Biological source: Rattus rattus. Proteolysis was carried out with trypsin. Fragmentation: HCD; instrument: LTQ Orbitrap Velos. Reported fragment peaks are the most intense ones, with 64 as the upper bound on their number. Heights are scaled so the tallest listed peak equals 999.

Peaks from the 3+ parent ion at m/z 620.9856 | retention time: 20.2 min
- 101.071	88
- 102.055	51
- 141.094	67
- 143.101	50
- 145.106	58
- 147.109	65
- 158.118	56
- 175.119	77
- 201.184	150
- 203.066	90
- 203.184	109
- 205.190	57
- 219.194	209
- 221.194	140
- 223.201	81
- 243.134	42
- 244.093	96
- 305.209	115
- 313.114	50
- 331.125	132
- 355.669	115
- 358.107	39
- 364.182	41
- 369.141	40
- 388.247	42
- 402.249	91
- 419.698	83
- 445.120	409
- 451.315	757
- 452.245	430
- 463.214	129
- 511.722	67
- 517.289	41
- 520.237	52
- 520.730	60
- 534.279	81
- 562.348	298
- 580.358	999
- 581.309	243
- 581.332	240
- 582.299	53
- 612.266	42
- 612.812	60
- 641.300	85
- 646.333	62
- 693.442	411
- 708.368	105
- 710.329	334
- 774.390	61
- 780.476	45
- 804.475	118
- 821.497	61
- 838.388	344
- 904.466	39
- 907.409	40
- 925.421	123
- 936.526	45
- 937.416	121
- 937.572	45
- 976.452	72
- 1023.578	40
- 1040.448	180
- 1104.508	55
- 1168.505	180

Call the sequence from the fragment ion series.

Precursor at m/z 620.9856 and 3+, hence neutral mass 1859.935 Da.

With water plus a proton (19.018) as the starting point, the y ladder from the C-terminus reads:
y1 451.315: +432.297 = K(+304.21)
y2 580.358: +129.043 = E
y3 693.442: +113.084 = L/I
y4 821.497: +128.055 = Q
y5 936.526: +115.029 = D
Difference between MH+ and the last y ion: 924.42 = a stretch of undetermined residues

b ions, from the N-terminus, starting at a proton (1.007):
b1 452.245: +451.238 = M(+15.99) with the terminal +304.21
b3 710.329: +258.084 = tentatively E + E
b4 838.388: +128.059 = Q
b5 925.421: +87.033 = S
b6 1040.448: +115.027 = D
b7 1168.505: +128.057 = Q
Whole peptide (MH+, less water) minus the last b ion: 674.43 = a stretch of undetermined residues

Together the steps give (+304.21)-M(+15.99)<258.084>QSDQLEK(+304.21), with each open stretch written as its mass. Leu and Ile weigh the same, so both are written L.

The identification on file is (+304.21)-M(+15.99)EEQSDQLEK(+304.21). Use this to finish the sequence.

- EE: calculated 258.085, observed 258.084
Whole peptide: calculated 1859.940 Da, measured 1859.935.

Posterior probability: 99%
Annotated peaks: 101.071 imm Q; 102.055 imm E; 203.066 internal-SD; 243.134 internal-LE; 244.093 internal-DQ; 305.209 cleaved tag; 313.114 internal-QSD-H2O; 331.125 internal-QSD; 402.249 y4-H2O++; 451.315 y1; 452.245 b1; 517.289 b2-CH4SO; 562.348 y2-H2O; 580.358 y2; 646.333 b3-CH4SO; 693.442 y3; 710.329 b3; 774.390 b4-CH4SO; 804.475 y4-NH3; 821.497 y4; 838.388 b4; 907.409 b5-H2O; 925.421 b5; 936.526 y5; 976.452 b6-CH4SO; 1040.448 b6; 1104.508 b7-CH4SO; 1168.505 b7